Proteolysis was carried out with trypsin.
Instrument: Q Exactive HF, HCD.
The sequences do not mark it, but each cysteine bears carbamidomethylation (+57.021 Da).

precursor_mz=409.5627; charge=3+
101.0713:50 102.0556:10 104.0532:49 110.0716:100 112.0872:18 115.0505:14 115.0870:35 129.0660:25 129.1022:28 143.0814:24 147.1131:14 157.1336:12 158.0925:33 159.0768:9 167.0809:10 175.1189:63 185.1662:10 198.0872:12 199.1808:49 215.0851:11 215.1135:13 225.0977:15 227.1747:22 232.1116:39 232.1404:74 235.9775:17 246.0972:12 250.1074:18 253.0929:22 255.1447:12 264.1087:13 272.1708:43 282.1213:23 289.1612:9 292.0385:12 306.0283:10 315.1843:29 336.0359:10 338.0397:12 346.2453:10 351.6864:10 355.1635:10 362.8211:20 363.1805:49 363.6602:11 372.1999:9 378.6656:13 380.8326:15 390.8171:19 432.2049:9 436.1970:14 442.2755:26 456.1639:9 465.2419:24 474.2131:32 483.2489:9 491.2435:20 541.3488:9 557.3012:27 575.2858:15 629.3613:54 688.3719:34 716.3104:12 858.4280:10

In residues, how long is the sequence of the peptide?
13 amino acid residues.

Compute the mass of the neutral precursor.
The expression (m/z − 1.00728) × 3 evaluates to 1225.666 Da.

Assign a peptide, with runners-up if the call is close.
1) ILAAGGDPGEAKK (99%)

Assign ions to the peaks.
Imm-E = 102.0556, y1-H2O+ = 129.1022, y1+ = 147.1131, a2+ = 199.1808, b2+ = 227.1747, y6++ = 315.1843, y3+ = 346.2453, y10++ = 465.2419, y12++ = 557.3012, y6+ = 629.3613, y9+ = 858.4280

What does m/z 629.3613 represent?
Ion: y6+. m/z: 629.3613. Corresponds to the last 6 residues (PGEAKK), charge 1+.